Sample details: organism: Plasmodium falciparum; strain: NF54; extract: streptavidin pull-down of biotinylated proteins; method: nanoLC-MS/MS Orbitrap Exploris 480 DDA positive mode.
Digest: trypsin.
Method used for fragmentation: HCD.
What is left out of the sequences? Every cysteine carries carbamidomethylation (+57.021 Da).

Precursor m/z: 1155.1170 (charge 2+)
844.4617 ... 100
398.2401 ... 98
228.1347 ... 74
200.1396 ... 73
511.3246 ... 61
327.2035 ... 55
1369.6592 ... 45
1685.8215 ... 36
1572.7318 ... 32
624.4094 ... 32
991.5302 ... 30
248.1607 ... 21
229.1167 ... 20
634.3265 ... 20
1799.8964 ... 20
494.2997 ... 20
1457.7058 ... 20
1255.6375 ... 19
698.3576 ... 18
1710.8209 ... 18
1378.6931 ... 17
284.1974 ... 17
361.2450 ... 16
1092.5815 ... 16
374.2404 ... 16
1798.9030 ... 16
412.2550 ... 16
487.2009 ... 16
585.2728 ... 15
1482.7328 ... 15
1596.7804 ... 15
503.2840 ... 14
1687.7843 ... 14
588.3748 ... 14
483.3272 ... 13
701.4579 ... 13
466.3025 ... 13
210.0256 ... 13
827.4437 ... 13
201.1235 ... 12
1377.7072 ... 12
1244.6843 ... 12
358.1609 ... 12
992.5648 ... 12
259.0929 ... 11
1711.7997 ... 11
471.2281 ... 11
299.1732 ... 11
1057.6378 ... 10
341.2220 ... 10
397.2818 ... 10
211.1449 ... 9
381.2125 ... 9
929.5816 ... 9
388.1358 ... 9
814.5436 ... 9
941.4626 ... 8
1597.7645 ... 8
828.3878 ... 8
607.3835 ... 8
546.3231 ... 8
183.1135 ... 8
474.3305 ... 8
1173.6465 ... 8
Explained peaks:
374.2404	y3 +NIK
503.2840	y4 +E
634.3265	y5 +M
844.4617	y7 +PL
991.5302	y8 +F
1092.5815	y9 +T
1255.6375	y10 +Y
1457.7058	y12 +SD
1572.7318	y13 +D
1685.8215	y14 +I
1798.9030	y15 +I
228.1347	b2 +NI
327.2035	b3 +V
398.2401	b4 +A
511.3246	b5 +L
624.4094	b6 +I
381.2125	b4-NH3
494.2997	b5-NH3
607.3835	b6-NH3
200.1396	a2
483.3272	a5
201.1235	internal ID-CO
211.1449	internal PL
229.1167	internal ID
284.1974	internal IVA
397.2818	internal IVAL
471.2281	internal PLME
585.2728	internal PLMEN
698.3576	internal PLMENI
1799.8964	y15 iso1
Top candidate: NIVALIIDSDYTFPLMENIK
Conf.: 99%
Monoisotopic mass: 2308.2025 Da
Precursor mass error: +7.3 ppm
Matched intensity: 67%
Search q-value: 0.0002
Precursor neutral mass: 2308.219 Da
Order taken from the database: N1-I2, S9-D10, P14-L15, N18-K20